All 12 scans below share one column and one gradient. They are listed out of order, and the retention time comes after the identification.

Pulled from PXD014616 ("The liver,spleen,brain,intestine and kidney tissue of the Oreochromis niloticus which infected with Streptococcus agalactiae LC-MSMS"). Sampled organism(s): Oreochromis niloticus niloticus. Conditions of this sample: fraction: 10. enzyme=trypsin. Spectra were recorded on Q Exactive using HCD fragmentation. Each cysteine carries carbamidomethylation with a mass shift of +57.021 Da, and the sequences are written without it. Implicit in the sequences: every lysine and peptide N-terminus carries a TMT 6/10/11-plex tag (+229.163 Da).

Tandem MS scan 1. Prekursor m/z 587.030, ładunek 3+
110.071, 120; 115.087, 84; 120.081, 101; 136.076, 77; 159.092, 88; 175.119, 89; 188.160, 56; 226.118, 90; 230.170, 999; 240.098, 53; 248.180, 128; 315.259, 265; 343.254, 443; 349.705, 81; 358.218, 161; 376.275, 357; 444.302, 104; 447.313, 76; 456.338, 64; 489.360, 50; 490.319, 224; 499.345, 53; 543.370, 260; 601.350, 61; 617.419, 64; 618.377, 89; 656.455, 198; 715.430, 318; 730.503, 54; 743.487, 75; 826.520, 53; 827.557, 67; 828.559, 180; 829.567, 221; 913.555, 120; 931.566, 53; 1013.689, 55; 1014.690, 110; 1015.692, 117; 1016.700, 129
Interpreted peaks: 376.275 is y1 +K | 490.319 is y2 +N | 618.377 is y3 +Q | 715.430 is y4 +P | 358.218 is y4++ | 343.254 is b1 +L | 444.302 is b2 +T | 543.370 is b3 +V | 656.455 is b4 +L | 743.487 is b5 +S | 931.566 is b7 +TS | 601.350 is y3-NH3 | 349.705 is y4-NH3++ | 826.520 is b6-H2O | 913.555 is b7-H2O | 315.259 is a1 | 226.118 is internal PQ | 230.170 is cleaved tag
Sequence: LTVLSTSLPQNK, 99%
Elution time: 62.8 minutes

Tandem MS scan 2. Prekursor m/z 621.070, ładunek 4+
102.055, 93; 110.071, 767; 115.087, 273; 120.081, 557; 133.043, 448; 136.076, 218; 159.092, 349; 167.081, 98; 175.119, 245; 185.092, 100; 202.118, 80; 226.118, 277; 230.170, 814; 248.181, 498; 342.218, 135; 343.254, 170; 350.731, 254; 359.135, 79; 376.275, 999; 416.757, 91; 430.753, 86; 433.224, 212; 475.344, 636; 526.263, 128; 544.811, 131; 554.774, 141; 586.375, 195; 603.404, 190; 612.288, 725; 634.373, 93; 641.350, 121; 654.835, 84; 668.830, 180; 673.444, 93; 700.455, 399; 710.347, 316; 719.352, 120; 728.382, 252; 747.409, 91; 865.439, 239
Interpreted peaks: 376.275 is y1 +K | 475.344 is y2 +V | 603.404 is y3 +Q | 700.455 is y4 +P | 350.731 is y4++ | 641.350 is b3 +TYF | 728.382 is b4 +S | 865.439 is b5 +H | 433.224 is b5++ | 526.263 is b6++ +W | 554.774 is b7++ +G | 612.288 is b8++ +D | 668.830 is b9++ +L | 719.352 is b10++ +T | 586.375 is y3-NH3 | 342.218 is y4-NH3++ | 710.347 is b10-H2O++ | 167.081 is internal PS-H2O | 185.092 is internal PS | 226.118 is internal PQ | 359.135 is internal WGD | 110.071 is imm(H) | 120.081 is imm(F) | 133.043 is imm(C(cam)) | 136.076 is imm(Y) | 159.092 is imm(W) | 230.170 is cleaved tag
Sequence: TYFSHWGDLTPSCPQVK, 99%
Elution time: 65.8 minutes

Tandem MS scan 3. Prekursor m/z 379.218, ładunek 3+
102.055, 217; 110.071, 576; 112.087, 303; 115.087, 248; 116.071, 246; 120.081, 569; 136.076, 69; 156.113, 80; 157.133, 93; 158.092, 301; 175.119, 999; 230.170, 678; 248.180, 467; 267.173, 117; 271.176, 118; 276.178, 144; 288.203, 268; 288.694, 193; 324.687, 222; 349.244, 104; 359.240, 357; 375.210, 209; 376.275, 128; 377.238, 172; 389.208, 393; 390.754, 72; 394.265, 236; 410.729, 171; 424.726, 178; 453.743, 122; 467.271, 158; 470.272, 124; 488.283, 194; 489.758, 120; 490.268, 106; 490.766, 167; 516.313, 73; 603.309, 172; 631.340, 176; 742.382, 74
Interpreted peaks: 175.119 is y1 +R | 288.203 is y2 +L | 359.240 is y3 +A | 488.283 is y4 +E | 603.309 is y5 +D | 377.238 is b1 +F | 267.173 is b2++ +R | 324.687 is b3++ +D | 389.208 is b4++ +E | 424.726 is b5++ +A | 158.092 is y1-NH3 | 271.176 is y2-NH3 | 470.272 is y4-H2O | 742.382 is y6-NH3 | 516.313 is b2-NH3 | 631.340 is b3-NH3 | 349.244 is a1 | 102.055 is imm(E) | 112.087 is imm(R-NH3) | 120.081 is imm(F) | 230.170 is cleaved tag
Sequence: FRDEALR, 99%
Elution time: 27.3 minutes

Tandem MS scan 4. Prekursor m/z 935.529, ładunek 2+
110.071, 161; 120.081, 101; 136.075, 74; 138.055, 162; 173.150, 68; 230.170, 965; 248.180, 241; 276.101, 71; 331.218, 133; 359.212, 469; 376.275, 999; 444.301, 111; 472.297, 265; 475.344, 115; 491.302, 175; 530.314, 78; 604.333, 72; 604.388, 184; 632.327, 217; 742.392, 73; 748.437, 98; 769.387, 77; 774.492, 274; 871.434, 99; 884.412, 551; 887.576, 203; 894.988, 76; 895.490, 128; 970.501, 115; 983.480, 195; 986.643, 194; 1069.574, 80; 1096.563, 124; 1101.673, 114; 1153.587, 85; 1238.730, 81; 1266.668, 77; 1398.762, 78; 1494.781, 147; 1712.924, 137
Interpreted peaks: 376.275 is y1 +K | 491.302 is y2 +D | 604.388 is y3 +L | 774.492 is y5 +GL | 887.576 is y6 +L | 986.643 is y7 +V | 1101.673 is y8 +D | 1238.730 is y9 +H | 1398.762 is y10 +C | 359.212 is b1 +E | 472.297 is b2 +I | 632.327 is b3 +C | 769.387 is b4 +H | 884.412 is b5 +D | 983.480 is b6 +V | 1096.563 is b7 +L | 1153.587 is b8 +G | 1266.668 is b9 +L | 1494.781 is b11 +LD | 331.218 is a1 | 444.301 is a2 | 604.333 is a3 | 110.071 is imm(H) | 230.170 is cleaved tag
Sequence: EICHDVLGLLDK, 99%
Elution time: 75.4 minutes

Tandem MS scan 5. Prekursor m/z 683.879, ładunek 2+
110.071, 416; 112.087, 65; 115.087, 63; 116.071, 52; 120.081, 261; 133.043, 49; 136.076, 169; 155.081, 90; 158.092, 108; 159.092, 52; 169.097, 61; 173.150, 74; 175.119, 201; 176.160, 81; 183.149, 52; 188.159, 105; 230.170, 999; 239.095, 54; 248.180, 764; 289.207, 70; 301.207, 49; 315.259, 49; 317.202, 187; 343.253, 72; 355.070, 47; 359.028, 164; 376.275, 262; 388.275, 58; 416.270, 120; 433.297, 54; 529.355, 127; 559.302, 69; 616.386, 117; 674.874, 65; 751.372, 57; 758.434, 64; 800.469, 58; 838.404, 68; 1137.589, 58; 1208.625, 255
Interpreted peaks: 175.119 is y1 +R | 751.372 is y7 | 838.404 is y8 +S | 317.202 is b1 +S | 416.270 is b2 +V | 529.355 is b3 +L | 616.386 is b4 +S | 800.469 is b6 +PS | 158.092 is y1-NH3 | 289.207 is a1 | 388.275 is a2 | 674.874 is precursor-H2O++ | 112.087 is imm(R-NH3) | 120.081 is imm(F) | 230.170 is cleaved tag
Sequence: SVLSPSFTSGR, 99%
Elution time: 49.3 minutes

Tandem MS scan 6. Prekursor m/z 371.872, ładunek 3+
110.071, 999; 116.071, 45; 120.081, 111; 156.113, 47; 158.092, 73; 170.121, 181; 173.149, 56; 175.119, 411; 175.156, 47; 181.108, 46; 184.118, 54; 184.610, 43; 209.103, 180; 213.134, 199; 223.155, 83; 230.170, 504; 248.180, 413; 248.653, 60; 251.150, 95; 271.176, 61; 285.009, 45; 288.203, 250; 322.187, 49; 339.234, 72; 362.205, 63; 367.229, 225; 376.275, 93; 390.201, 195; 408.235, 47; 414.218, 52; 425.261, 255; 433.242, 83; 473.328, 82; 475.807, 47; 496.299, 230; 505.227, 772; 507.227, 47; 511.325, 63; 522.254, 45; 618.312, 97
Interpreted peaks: 175.119 is y1 +R | 288.203 is y2 +L | 425.261 is y3 +H | 213.134 is y3++ | 496.299 is y4 +A | 248.653 is y4++ | 390.201 is b1 +C | 505.227 is b2 +D | 618.312 is b3 +I | 158.092 is y1-NH3 | 271.176 is y2-NH3 | 408.235 is y3-NH3 | 362.205 is a1 | 181.108 is internal AH-CO | 209.103 is internal AH | 223.155 is internal HL-CO | 251.150 is internal HL | 322.187 is internal IAH | 110.071 is imm(H) | 230.170 is cleaved tag
Sequence: CDIAHLR, 99%
Elution time: 27.6 minutes

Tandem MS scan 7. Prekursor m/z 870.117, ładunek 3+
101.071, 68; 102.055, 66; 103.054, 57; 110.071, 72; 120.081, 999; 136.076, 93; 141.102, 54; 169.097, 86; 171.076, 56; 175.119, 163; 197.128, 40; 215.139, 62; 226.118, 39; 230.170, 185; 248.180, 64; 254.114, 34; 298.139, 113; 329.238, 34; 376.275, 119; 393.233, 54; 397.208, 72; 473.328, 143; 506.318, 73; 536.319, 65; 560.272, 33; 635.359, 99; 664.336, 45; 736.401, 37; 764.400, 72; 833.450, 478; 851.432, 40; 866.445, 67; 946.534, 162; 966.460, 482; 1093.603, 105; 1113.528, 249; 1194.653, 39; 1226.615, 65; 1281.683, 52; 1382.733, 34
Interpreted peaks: 175.119 is y1 +R | 536.319 is y4 +VYV | 736.401 is y6 +AE | 833.450 is y7 +P | 946.534 is y8 +I | 1093.603 is y9 +F | 1194.653 is y10 +T | 1281.683 is y11 +S | 1382.733 is y12 +T | 393.233 is b1 +Y | 506.318 is b2 +I | 635.359 is b3 +E | 764.400 is b4 +E | 851.432 is b5 +S | 966.460 is b6 +D | 1113.528 is b7 +F | 1226.615 is b8 +L | 141.102 is internal PA-CO | 169.097 is internal PA | 197.128 is internal LT-H2O | 215.139 is internal LT | 298.139 is internal PAE | 397.208 is internal PAEV | 560.272 is internal PAEVY | 102.055 is imm(E) | 120.081 is imm(F) | 136.076 is imm(Y) | 230.170 is cleaved tag
Sequence: YIEESDFLTSTFIPAEVYVR, 99%
Elution time: 90.2 minutes

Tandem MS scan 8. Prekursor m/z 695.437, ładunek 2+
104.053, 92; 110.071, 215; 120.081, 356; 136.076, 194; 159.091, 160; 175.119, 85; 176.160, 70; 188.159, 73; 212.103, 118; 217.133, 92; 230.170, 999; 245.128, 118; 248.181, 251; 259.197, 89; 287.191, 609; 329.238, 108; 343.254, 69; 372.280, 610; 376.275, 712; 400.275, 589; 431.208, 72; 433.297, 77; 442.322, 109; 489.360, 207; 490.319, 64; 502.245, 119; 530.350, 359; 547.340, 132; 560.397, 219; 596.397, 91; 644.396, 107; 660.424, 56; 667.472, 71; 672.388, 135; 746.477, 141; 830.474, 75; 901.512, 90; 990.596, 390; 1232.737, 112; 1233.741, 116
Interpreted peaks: 376.275 is y1 +K | 489.360 is y2 +I | 560.397 is y3 +A | 746.477 is y4 +W | 990.596 is y6 +PF | 287.191 is b1 +G | 400.275 is b2 +I | 644.396 is b4 +PF | 830.474 is b5 +W | 901.512 is b6 +A | 259.197 is a1 | 372.280 is a2 | 217.133 is internal PF-CO | 245.128 is internal PF | 431.208 is internal PFW | 502.245 is internal PFWA | 120.081 is imm(F) | 159.091 is imm(W) | 230.170 is cleaved tag
Sequence: GIPFWAIK, 99%
Elution time: 80.1 minutes

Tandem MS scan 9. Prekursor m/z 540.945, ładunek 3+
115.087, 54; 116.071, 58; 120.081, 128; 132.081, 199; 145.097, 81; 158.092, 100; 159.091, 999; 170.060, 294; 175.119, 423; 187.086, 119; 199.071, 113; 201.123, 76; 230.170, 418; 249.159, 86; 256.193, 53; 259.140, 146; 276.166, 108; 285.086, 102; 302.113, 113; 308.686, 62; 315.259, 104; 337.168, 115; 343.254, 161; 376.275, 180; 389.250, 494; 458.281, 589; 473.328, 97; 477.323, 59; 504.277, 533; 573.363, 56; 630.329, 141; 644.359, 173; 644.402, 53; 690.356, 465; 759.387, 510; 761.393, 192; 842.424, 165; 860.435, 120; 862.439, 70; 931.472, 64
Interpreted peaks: 175.119 is y1 +R | 276.166 is y2 +T | 389.250 is y3 +L | 504.277 is y4 +D | 690.356 is y5 +W | 761.393 is y6 +A | 862.439 is y7 +T | 343.254 is b1 +I | 458.281 is b2 +D | 644.359 is b3 +W | 759.387 is b4 +D | 860.435 is b5 +T | 931.472 is b6 +A | 158.092 is y1-NH3 | 259.140 is y2-NH3 | 337.168 is y5-NH3++ | 842.424 is b5-H2O | 315.259 is a1 | 302.113 is internal DW | 159.091 is imm(W) | 230.170 is cleaved tag
Sequence: IDWDTAWDLTR, 99%
Elution time: 84.7 minutes

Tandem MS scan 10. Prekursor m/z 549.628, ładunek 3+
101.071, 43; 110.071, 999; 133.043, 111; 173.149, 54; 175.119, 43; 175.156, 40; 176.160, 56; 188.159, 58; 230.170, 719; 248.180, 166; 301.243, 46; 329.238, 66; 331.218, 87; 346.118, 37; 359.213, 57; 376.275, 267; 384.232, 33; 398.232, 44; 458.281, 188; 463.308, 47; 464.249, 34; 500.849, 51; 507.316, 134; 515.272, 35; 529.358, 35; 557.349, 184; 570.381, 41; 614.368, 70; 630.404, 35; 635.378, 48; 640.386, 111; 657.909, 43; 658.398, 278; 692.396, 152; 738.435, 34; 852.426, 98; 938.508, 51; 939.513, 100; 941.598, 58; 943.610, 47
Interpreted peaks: 376.275 is y1 +K | 507.316 is y2 +M | 635.378 is y3 +Q | 692.396 is y4 +G | 852.426 is y5 +C | 329.238 is b1 +V | 458.281 is b2 +E | 557.349 is b3 +V | 658.398 is b4 +T | 398.232 is b5++ +H | 640.386 is b4-H2O | 301.243 is a1 | 529.358 is a3 | 630.404 is a4 | 346.118 is internal CGQ | 101.071 is imm(Q) | 110.071 is imm(H) | 133.043 is imm(C(cam)) | 230.170 is cleaved tag
Sequence: VEVTHCGQMK, 99%
Elution time: 29.2 minutes

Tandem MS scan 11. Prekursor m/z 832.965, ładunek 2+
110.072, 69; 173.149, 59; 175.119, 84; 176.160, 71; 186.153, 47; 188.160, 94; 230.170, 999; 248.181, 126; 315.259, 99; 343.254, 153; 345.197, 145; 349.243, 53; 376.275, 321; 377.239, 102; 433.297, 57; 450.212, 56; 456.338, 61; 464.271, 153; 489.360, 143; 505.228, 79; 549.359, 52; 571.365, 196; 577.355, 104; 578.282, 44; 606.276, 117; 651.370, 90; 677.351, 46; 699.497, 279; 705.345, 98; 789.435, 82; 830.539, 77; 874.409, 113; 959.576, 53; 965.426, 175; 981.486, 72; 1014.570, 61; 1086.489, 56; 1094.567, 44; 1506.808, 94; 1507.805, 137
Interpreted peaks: 376.275 is y1 +K | 433.297 is y2 +G | 651.370 is y4 +SM | 981.486 is y7 +SQD | 1094.567 is y8 +I | 343.254 is b1 +I | 456.338 is b2 +I | 571.365 is b3 +D | 1014.570 is b7 | 315.259 is a1 | 230.170 is cleaved tag
Sequence: IIDISQDSMGK, 95%
Probably mixed in: DCTVEMPILK [z=2] - 489.360 is y2 | 505.228 is b2 | 606.276 is b3 | 699.497 is y4 | 705.345 is b4 | 830.539 is y5 | 959.576 is y6 | 965.426 is b6
Elution time: 63.8 minutes

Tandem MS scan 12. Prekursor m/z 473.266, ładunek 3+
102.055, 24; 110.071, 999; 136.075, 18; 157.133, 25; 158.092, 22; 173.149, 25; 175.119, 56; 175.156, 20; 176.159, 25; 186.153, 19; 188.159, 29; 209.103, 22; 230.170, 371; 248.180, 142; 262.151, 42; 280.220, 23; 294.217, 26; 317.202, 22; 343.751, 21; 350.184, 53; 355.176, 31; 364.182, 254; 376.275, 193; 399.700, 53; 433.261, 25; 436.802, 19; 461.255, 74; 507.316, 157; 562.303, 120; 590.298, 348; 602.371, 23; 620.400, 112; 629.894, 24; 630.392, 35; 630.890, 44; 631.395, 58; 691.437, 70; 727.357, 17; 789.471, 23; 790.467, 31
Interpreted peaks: 376.275 is y1 +K | 507.316 is y2 +M | 620.400 is y3 +L | 691.437 is y4 +A | 317.202 is b1 +S | 461.255 is b3 +GS | 590.298 is b4 +E | 727.357 is b5 +H | 364.182 is b5++ | 399.700 is b6++ +A | 355.176 is b5-H2O++ | 433.261 is a3 | 562.303 is a4 | 209.103 is internal HA | 102.055 is imm(E) | 110.071 is imm(H) | 230.170 is cleaved tag
Sequence: SGSEHALMK, 99%
Elution time: 25.8 minutes